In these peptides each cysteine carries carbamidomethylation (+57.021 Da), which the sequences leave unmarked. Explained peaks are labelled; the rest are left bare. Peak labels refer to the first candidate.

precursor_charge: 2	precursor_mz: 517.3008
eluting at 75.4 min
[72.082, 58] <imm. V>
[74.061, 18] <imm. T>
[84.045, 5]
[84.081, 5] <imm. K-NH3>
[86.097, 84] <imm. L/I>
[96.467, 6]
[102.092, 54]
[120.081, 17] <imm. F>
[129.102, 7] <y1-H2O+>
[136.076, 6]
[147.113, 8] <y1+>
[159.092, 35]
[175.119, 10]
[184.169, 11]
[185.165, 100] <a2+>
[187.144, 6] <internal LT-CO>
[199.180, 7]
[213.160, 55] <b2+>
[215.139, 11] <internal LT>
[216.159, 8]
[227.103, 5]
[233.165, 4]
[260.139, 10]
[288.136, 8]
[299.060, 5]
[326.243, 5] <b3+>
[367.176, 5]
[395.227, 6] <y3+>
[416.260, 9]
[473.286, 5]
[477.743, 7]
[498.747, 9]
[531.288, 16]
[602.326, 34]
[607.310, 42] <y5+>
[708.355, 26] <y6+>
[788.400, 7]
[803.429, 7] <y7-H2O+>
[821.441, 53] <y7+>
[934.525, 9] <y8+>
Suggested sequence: VLLTPDFTK (confidence 0.99)
Modifications: none | Molecular formula: C49H80N10O14 | Precursor mass error: +1.4 ppm | Intensity explained: 66% | Bonds covered: 6 of 8 | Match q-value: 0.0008 | Protein: Nit-1 (WBGene00109544, A0A454Y5W2) | Residues whose order the peaks leave open: P5-D6, F7-T8

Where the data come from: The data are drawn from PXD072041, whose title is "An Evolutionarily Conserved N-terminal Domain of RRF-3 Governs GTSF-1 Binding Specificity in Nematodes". Species in the dataset: Caenorhabditis briggsae and Pristionchus pacificus. Enzyme: trypsin. Acquired on Q Exactive Plus with HCD.